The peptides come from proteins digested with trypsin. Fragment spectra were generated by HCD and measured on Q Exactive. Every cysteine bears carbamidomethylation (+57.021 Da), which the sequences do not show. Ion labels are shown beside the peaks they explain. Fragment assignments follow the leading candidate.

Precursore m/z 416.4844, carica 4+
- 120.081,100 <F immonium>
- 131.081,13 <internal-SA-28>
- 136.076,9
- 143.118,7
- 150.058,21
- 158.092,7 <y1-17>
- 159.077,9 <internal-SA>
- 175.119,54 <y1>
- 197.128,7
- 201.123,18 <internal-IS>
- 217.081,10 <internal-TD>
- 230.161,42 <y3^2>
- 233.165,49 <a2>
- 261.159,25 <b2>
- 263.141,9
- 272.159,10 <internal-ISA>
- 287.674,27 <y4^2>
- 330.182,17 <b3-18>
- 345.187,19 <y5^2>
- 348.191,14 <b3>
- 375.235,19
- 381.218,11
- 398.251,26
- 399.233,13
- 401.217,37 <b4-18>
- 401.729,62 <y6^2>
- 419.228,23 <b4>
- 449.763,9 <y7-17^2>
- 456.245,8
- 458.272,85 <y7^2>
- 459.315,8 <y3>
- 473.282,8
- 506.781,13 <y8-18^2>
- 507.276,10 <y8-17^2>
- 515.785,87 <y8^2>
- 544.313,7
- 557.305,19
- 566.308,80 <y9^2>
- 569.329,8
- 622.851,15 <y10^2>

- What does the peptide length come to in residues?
  It has 14 residues.

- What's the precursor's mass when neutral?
  1661.908 Da, calculated as (m/z − 1.00728) × 4.

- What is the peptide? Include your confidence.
  FISAITDLLDDKRR (0.99)

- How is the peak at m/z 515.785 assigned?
  m/z 515.785 is assigned as y8^2, that is, the last 8 residues (DLLDDKRR), charge 2+.

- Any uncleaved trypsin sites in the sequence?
  Count: 2. Location: after K12 and R13.